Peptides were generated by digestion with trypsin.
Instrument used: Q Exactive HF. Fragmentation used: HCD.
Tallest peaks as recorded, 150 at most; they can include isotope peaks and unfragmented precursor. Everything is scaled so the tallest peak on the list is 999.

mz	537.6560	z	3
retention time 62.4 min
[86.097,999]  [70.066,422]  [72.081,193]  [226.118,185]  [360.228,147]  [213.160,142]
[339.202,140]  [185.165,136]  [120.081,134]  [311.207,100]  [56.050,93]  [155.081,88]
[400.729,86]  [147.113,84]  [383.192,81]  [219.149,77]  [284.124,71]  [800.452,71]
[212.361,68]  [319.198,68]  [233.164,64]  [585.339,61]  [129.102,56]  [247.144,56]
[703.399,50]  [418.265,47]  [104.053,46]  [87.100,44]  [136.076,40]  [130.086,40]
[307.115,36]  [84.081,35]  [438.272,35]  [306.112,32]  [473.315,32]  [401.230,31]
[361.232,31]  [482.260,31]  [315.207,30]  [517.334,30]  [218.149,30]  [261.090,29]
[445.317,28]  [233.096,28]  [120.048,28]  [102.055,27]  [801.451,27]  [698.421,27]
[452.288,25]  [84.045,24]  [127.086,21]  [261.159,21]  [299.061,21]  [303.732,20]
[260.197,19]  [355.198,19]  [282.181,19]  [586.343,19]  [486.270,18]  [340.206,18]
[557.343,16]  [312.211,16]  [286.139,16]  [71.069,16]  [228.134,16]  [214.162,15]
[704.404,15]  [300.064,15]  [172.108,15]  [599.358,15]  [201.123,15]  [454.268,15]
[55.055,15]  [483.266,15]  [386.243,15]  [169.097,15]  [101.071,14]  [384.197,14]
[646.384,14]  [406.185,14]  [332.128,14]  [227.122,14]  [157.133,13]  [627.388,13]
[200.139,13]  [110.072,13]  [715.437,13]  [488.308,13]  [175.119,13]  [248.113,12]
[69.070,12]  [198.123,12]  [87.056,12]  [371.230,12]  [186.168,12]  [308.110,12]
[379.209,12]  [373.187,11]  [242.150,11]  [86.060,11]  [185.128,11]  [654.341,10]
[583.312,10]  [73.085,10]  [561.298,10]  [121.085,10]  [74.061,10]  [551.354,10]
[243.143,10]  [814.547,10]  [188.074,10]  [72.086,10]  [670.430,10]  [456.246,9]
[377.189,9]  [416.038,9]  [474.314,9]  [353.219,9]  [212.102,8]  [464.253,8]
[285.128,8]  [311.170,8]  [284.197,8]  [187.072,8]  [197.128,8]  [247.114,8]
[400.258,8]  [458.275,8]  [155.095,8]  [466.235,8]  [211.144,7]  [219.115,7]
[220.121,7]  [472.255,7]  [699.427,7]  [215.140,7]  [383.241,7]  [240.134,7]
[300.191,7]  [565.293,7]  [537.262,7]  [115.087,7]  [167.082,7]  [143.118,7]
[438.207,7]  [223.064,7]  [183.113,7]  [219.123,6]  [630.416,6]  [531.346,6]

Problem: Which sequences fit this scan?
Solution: IVFIPGALPGEVVTAK, firm, 99%

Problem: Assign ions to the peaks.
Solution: 70.07 imm. P; 71.07 imm. P iso1; 72.08 imm. V; 73.09 imm. V iso1; 74.06 y1^2; 84.05 imm. E-H2O; 84.08 imm. K-NH3; 86.10 imm. L/I; 87.10 imm. L/I iso1; 102.06 imm. E; 120.08 imm. F; 121.09 imm. F iso1; 127.09 internal-PG-CO; 129.10 y1-H2O; 130.09 y1-NH3; 147.11 y1; 155.08 internal-PG; 157.13 internal-AL-CO; 185.13 internal-AL; 185.17 a2; 186.17 a2 iso1; 187.07 internal-GE; 200.14 y2-H2O; 201.12 y2-NH3; 211.14 internal-IP; 213.16 b2; 214.16 b2 iso1; 218.15 y2; 219.15 internal-VF-CO; 226.12 internal-PGA; 227.12 internal-PGA iso1; 233.16 internal-FI-CO; 242.15 internal-GAL; 247.14 internal-VF; 261.16 internal-FI; 282.18 internal-ALP; 284.12 internal-PGE; 285.13 internal-PGE iso1; 286.14 internal-GEV; 300.19 internal-VVT; 319.20 y3; 339.20 internal-IPGA; 340.21 internal-IPGA iso1; 360.23 b3; 361.23 b3 iso1; 371.23 internal-VVTA; 383.19 internal-PGEV; 384.20 internal-PGEV iso1; 400.26 y4-H2O; 400.73 y8^2; 401.23 y8^2 iso1; 418.27 y4; 445.32 a4; 473.32 b4; 482.26 internal-PGEVV; 483.27 internal-PGEVV iso1; 517.33 y5; 583.31 internal-PGEVVT; 627.39 b6; 670.43 a7; 698.42 b7; 699.43 b7 iso1; 703.40 y7; 704.40 y7 iso1; 800.45 y8; 801.45 y8 iso1